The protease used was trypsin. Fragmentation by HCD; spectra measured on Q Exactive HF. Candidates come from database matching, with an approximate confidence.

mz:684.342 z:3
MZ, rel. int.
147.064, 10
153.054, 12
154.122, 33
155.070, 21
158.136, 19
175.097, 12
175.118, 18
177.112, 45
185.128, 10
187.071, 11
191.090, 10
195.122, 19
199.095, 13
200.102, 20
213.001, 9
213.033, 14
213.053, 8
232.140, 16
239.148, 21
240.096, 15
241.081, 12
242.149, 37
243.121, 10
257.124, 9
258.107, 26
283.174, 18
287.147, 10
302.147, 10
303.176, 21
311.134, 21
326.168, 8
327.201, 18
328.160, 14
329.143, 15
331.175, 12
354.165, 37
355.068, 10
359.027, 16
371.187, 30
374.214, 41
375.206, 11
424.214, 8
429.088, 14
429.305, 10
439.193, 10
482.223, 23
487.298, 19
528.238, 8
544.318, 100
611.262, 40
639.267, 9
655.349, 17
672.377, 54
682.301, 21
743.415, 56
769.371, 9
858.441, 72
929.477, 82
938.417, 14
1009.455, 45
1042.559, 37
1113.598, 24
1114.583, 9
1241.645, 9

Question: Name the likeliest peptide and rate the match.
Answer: [-17.0265]-QELQEAQQALADAQGLAAGR (almost certain, 99%)

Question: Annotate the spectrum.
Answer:
  175.118 y1+
  185.128 AL internal
  187.071 AD internal
  200.102 AQ internal
  232.140 y2+
  240.096 QE-H2O internal
  241.081 b2+
  242.149 LQ internal
  257.124 QQ internal
  258.107 QE internal
  303.176 y3+
  311.134 QEA-H2O internal
  326.168 a3+
  328.160 AQQ internal
  329.143 QEA internal
  354.165 b3+
  374.214 y4+
  482.223 b4+
  487.298 y5+
  544.318 y6+
  611.262 b5+
  655.349 y7-NH3+
  672.377 y7+
  682.301 b6+
  743.415 y8+
  858.441 y9+
  929.477 y10+
  938.417 b8+
  1009.455 b9+
  1042.559 y11+
  1113.598 y12+
  1241.645 y13+

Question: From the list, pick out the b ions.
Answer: b2, b3, b4, b5, b6, b8 and b9.

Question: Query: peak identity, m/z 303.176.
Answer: m/z 303.176 represents y3+, namely the last 3 residues (AGR), charge 1+.